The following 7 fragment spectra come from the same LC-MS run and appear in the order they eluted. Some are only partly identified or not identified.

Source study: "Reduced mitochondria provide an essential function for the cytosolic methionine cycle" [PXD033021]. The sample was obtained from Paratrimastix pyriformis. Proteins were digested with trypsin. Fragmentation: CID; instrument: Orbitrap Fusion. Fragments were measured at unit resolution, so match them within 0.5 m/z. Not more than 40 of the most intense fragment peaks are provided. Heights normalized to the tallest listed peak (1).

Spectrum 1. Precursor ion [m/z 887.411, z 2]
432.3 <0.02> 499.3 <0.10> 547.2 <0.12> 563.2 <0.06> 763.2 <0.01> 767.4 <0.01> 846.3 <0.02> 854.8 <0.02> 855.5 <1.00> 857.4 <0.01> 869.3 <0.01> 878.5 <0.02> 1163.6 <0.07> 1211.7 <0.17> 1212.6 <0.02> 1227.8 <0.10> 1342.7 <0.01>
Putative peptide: [TMT6plex]-MAN[Deamidated]GYPM[Oxidation]PSSYGPR
Posterior probability: 90%
Chemical formula: C74[13C]4H117N18[15N]O24S2
Cleavages seen: 3 of 13
Residues the ladder does not order: M1-A2, G4-Y5, P6-R14
Identified fragments:
432.3	b2
547.2	b3
767.4	b5
846.3	b6-H2O
1227.8	y11

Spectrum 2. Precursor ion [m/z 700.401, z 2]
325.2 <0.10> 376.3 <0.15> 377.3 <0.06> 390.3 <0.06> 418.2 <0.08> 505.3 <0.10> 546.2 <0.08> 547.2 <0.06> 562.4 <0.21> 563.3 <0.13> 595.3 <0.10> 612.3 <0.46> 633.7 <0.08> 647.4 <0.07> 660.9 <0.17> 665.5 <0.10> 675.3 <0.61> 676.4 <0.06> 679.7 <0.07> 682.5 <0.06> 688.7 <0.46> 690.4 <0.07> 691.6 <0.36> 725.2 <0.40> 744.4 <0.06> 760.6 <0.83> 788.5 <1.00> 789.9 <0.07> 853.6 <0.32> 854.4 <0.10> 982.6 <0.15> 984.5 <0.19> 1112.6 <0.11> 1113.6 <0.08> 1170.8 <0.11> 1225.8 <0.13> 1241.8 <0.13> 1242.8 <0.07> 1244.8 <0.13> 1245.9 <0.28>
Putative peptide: [TMT6plex]-GMQ[Deamidated]QIPVQIR
Posterior probability: 60%
Competing matches: [TMT6plex]-GMQQ[Deamidated]IPVQIR (confidence 35%)
The doubt is over which residue is modified.
Identified fragments (best match):
390.3	a2
418.2	b2
595.3	y5-NH3
612.3	y5
647.4	a4
675.3	b4
676.4	b4 isotope
691.6	precursor-H2O++
788.5	b5
853.6	y7
854.4	y7 isotope
982.6	y8
984.5	b7
1112.6	b8
1113.6	y9
1225.8	b9

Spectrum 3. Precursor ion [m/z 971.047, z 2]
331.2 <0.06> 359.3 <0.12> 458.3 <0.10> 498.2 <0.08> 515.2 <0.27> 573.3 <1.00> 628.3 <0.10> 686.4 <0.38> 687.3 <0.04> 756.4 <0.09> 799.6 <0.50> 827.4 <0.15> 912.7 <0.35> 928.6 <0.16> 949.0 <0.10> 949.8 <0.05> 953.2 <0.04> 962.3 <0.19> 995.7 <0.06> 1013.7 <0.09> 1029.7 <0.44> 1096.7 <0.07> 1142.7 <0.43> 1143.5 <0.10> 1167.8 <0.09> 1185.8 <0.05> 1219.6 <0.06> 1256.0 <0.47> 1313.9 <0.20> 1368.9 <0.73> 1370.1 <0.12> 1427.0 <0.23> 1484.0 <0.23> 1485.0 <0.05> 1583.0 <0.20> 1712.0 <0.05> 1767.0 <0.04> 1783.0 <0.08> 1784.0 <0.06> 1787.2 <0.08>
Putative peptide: [TMT6plex]-EVDIIITTAQIPNQ[Deamidated]R
Posterior probability: 85%
Competing matches: [TMT6plex]-EVDIIITTAQIPN[Deamidated]QR (confidence 15%)
The doubt is over which residue is modified.
Chemical formula: C82[13C]4H146N21[15N]O28
Cleavages seen: 12 of 14
Residues the ladder does not order: P12-Q14
Identified fragments (best match):
331.2	a1
359.3	b1
458.3	b2
498.2	y4-NH3
515.2	y4
573.3	b3
628.3	y5
686.4	b4
687.3	b4 isotope
756.4	y6
799.6	b5
827.4	y7
912.7	b6
928.6	y8
962.3	precursor-H2O++
995.7	b7-H2O
1013.7	b7
1029.7	y9
1096.7	b8-H2O
1142.7	y10
1143.5	y10 isotope
1167.8	b9-H2O
1185.8	b9
1256.0	y11
1313.9	b10
1368.9	y12
1370.1	y12 isotope
1427.0	b11
1484.0	y13
1485.0	y13 isotope
1583.0	y14
1767.0	b14

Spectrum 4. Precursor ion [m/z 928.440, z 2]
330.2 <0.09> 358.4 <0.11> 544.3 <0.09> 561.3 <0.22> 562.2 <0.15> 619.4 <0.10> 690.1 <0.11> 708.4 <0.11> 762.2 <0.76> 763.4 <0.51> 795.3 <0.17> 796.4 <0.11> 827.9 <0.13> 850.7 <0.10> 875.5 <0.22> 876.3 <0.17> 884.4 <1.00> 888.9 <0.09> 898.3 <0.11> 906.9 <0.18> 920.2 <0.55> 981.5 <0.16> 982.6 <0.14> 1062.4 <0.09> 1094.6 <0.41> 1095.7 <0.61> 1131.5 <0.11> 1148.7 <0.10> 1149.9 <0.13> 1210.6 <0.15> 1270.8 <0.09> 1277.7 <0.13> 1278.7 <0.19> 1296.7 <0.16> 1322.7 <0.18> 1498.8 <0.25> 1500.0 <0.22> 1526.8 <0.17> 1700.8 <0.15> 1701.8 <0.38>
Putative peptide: [TMT6plex]-QC[Carbamidomethyl]Q[Deamidated]DIWSFPMTGR
Posterior probability: 80%
Identified fragments:
330.2	a1
358.4	b1
544.3	y5-NH3
561.3	y5
619.4	a3
708.4	y6
762.2	b4
795.3	y7
875.5	b5
981.5	y8
1094.6	y9
1131.5	b7-NH3
1148.7	b7
1277.7	b8-H2O
1278.7	b8-NH3
1498.8	y12
1500.0	y12 isotope

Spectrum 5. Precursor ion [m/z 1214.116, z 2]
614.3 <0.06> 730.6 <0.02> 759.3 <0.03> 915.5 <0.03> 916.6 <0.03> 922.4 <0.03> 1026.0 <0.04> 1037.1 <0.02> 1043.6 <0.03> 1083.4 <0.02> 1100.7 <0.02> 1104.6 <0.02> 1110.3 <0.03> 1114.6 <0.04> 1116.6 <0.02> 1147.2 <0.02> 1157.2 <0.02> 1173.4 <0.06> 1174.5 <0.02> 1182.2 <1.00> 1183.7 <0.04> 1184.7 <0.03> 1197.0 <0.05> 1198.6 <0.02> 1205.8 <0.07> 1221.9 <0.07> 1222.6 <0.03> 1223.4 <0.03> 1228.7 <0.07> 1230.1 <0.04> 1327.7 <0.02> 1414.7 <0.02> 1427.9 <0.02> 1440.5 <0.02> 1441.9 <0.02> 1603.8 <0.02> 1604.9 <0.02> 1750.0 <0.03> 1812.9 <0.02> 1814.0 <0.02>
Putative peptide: [TMT6plex]-M[Oxidation]PYGEYLVNAQGEDVVAGIR with an M+1 precursor
Posterior probability: 90%
Chemical formula: C104[13C]4H169N26[15N]O34S
Cleavages seen: 6 of 19
Residues the ladder does not order: M1-L7, G12-D14, V15-R20
Identified fragments:
614.3	y6
915.5	y9
1043.6	y10
1114.6	y11
1198.6	b8
1228.7	y12
1327.7	y13
1812.9	b14
1814.0	b14 isotope

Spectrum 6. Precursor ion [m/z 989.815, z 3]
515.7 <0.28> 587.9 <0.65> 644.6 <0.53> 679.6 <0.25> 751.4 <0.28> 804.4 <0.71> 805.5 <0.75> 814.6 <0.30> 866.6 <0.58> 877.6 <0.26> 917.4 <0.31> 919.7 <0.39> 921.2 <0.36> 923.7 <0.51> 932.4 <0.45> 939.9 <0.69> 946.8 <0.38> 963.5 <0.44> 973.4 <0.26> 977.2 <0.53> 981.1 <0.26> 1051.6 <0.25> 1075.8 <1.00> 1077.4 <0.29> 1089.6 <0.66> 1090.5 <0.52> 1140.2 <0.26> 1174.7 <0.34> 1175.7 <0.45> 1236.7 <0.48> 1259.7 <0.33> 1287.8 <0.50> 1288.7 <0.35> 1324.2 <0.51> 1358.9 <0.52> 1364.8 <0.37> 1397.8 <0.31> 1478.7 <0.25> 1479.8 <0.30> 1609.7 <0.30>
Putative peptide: [TMT6plex]-FNAQNN[Deamidated]GVVLAMNQFGDLSHEEFR
Posterior probability: 45%
Competing matches: [TMT6plex]-FNAQN[Deamidated]NGVVLAMNQFGDLSHEEFR (confidence 20%); [TMT6plex]-FN[Deamidated]AQNNGVVLAMNQFGDLSHEEFR (confidence 10%); [TMT6plex]-FNAQ[Deamidated]NNGVVLAMNQFGDLSHEEFR (confidence 10%)
The doubt is over which residue is modified.
Identified fragments (best match):
804.4	y6
805.5	y13++
866.6	b14++
917.4	y7
919.7	b6
939.9	b15++
1075.8	b8
1089.6	y9
1090.5	y9 isotope
1174.7	b9
1236.7	y10
1287.8	b10
1288.7	b10 isotope
1358.9	b11
1364.8	y11
1478.7	y12
1609.7	y13

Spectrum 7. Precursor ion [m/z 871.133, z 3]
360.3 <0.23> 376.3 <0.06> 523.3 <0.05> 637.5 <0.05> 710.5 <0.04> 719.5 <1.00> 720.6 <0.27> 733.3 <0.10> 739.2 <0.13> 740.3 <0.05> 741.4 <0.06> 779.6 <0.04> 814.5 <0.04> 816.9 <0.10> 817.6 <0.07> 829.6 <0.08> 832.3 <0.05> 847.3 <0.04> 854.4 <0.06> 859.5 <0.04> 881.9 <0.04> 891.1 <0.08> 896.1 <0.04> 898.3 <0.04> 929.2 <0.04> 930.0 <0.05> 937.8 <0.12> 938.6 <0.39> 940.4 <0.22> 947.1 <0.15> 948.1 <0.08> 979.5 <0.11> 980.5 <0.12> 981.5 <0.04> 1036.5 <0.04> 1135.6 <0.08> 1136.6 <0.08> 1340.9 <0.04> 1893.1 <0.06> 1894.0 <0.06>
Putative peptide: DQGFDAVFVGVGFPAANSIPVFK[TMT6plex]
Posterior probability: 90%
Chemical formula: C121[13C]4H184N27[15N]O33
Cleavages seen: 7 of 22
Residues the ladder does not order: D1-V7, F8-V9, G12-I19, P20-V21
Identified fragments:
360.3	y4++
376.3	y1
523.3	y2
719.5	y4
720.6	y4 isotope
733.3	b7
739.2	y12++
779.6	y13-H2O++
816.9	y14++
937.8	b19-H2O++
940.4	y16++
947.1	b19++
979.5	b9
980.5	y17-H2O++
1036.5	b10
1135.6	b11
1893.1	b19
1894.0	b19 isotope